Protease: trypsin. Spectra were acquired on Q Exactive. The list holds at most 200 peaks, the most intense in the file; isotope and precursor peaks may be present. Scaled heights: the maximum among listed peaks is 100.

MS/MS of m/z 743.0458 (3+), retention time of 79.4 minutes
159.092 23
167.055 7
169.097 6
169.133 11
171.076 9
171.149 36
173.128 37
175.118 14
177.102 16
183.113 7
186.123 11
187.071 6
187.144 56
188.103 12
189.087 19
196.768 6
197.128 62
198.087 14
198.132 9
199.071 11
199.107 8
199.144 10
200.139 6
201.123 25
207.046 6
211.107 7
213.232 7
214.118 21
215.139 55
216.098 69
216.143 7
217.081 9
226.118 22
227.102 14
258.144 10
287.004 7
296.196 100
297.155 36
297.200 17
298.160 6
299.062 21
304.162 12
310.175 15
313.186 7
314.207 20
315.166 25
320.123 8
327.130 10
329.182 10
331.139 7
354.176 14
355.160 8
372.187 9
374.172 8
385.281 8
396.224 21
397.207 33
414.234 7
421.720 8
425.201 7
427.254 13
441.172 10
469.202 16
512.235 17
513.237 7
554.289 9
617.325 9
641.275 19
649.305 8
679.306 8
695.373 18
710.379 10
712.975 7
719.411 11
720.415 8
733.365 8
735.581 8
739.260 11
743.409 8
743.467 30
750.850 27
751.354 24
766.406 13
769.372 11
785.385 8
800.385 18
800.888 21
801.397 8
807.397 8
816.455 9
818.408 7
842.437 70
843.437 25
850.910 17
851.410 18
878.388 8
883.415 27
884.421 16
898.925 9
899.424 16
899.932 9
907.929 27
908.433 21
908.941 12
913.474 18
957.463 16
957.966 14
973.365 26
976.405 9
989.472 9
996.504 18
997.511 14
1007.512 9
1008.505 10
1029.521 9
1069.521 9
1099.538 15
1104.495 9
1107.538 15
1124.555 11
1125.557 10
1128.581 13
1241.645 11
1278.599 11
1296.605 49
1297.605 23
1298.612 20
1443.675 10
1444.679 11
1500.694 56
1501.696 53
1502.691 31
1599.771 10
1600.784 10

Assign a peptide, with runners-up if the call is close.
LTVVNTVGFGDQINKEDSYK
How sure: confident

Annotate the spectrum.
171.15 is internal VV-CO | 173.13 is internal TV-CO | 183.11 is internal TV-H2O | 186.12 is internal VN-CO | 187.14 is a2 | 188.10 is internal NT-CO | 197.13 is b2-H2O | 198.09 is internal NT-H2O | 198.13 is b2-H2O isotope | 199.11 is y3^2+ | 199.14 is internal VV | 201.12 is internal TV | 214.12 is internal VN | 215.14 is b2 | 216.10 is internal NT | 216.14 is b2 isotope | 258.14 is internal KE | 296.20 is b3-H2O | 297.16 is internal VNT-H2O | 297.20 is b3-H2O isotope | 298.16 is internal VNT-H2O isotope | 310.18 is y2 | 313.19 is internal VVN | 314.21 is b3 | 315.17 is internal VNT | 320.12 is internal FGD | 354.18 is internal NKE-H2O | 372.19 is internal NKE | 397.21 is y3 | 414.23 is internal TVVN | 512.24 is y4 | 513.24 is y4 isotope | 641.28 is y5 | 750.85 is y13^2+ | 751.35 is y13^2+ isotope | 769.37 is y6 | 800.39 is y14^2+ | 800.89 is y14^2+ isotope | 801.40 is y14^2+ 2nd isotope | 850.91 is y15^2+ | 851.41 is y15^2+ isotope | 883.42 is y7 | 884.42 is y7 isotope | 898.93 is y16-H2O^2+ | 899.42 is y16-NH3^2+ | 899.93 is y16-NH3^2+ isotope | 907.93 is y16^2+ | 908.43 is y16^2+ isotope | 908.94 is y16^2+ 2nd isotope | 957.46 is y17^2+ | 957.97 is y17^2+ isotope | 996.50 is y8 | 997.51 is y8 isotope | 1107.54 is y9-NH3 | 1124.56 is y9 | 1125.56 is y9 isotope | 1278.60 is y11-H2O | 1296.61 is y11 | 1297.61 is y11 isotope | 1298.61 is y11 2nd isotope | 1443.68 is y12 | 1444.68 is y12 isotope | 1500.69 is y13 | 1501.70 is y13 isotope | 1502.69 is y13 2nd isotope | 1599.77 is y14 | 1600.78 is y14 isotope

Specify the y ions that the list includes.
y2, y3, y4, y5, y6, y7, y8, y9, y11, y12, y13, y14, y15, y16 and y17.

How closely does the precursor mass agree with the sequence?
Since the calculated m/z is 743.0462, the error works out to -0.6 ppm.